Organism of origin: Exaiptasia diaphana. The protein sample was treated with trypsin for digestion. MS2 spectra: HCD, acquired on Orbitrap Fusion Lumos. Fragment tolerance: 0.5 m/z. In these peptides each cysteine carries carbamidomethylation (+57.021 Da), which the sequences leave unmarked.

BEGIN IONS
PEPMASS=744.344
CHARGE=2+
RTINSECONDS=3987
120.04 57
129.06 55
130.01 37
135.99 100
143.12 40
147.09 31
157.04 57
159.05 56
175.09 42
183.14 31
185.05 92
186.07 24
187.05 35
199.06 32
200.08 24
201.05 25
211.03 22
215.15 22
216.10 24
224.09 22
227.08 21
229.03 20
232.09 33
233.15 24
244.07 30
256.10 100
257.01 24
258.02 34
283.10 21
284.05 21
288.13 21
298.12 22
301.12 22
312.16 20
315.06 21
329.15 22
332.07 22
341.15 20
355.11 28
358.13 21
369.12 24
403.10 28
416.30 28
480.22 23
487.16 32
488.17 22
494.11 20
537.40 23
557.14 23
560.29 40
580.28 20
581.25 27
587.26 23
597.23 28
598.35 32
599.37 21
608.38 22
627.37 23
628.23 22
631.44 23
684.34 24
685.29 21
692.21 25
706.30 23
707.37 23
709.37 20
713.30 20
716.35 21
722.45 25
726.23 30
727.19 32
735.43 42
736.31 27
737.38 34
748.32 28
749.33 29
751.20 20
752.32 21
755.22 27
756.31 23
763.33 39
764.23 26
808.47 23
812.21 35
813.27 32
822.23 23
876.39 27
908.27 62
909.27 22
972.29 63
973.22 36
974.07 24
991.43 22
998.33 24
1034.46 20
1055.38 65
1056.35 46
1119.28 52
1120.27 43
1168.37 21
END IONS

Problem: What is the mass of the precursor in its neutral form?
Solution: Taking the proton mass 1.00728 off the m/z and then multiplying by 2 gives 1486.673 Da.

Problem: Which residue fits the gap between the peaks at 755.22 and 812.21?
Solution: The residue mass of glycine (G) is 57.02, which matches the gap of 56.99.

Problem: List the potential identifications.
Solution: AIALFCGM[Oxidation]NFDGR (prob. 0.99)

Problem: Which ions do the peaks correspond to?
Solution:
y1 175.09
y2 232.09
y4 494.11
y6 755.22
y7 812.21
y8 972.29
y8²⁺ 487.16
y9 1119.28
y9²⁺ 560.29
b2 185.05
b3 256.10
b4 369.12
a2 157.04
a4 341.15
parent-H2O²⁺ 735.43
Imm-F 120.04
y8 13C 973.22
y9 13C 1120.27

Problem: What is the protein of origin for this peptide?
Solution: RRM domain-containing protein (A0A913X6Z0), residues 514 to 526.

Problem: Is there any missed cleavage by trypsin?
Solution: Missed sites: 0.